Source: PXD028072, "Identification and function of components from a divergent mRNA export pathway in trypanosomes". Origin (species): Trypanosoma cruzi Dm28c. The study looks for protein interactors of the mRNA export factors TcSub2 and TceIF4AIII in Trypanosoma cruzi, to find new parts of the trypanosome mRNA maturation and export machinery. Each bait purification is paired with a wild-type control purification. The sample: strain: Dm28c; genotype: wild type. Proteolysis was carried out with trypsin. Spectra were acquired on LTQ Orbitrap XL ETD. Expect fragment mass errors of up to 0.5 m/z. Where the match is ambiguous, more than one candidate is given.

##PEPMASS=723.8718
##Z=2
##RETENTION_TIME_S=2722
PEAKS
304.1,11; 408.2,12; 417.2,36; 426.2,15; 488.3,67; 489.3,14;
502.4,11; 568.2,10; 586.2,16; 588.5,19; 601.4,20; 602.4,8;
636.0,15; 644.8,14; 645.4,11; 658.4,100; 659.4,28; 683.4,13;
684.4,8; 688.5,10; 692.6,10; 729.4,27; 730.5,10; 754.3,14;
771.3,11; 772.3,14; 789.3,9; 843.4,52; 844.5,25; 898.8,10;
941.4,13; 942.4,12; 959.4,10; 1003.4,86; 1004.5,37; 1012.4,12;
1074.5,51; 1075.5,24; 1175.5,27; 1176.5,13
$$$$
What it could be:
1) GTLTAC[Carbamidomethyl]NAGLALER, 0.99
Calculated mass: 1445.7297 Da
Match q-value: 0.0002
Protein: Glycerate kinase (TCDM_06036, V5AXK4)
Protein positions: 22-35
Protein's organism: Trypanosoma cruzi
Peak identities: 304.1: y2+ +ER | 417.2: y3+ +L | 488.3: y4+ +A | 601.4: y5+ +L | 658.4: y6+ +G | 729.4: y7+ +A | 843.4: y8+ +N | 1003.4: y9+ +C[Carbamidomethyl] | 502.4: y9++ | 1074.5: y10+ +A | 1175.5: y11+ +T | 588.5: y11++ | 644.8: y12++ +L | 789.3: b8+ | 959.4: b10+ +GL | 636.0: y12-H2O++ | 426.2: b5-H2O+ | 586.2: b6-H2O+ | 771.3: b8-H2O+ | 772.3: b8-NH3+ | 941.4: b10-H2O+ | 1012.4: b11-H2O+ | 489.3: y4+ isotope | 602.4: y5+ isotope | 659.4: y6+ isotope | 730.5: y7+ isotope | 844.5: y8+ isotope | 1004.5: y9+ isotope | 1075.5: y10+ isotope | 1176.5: y11+ isotope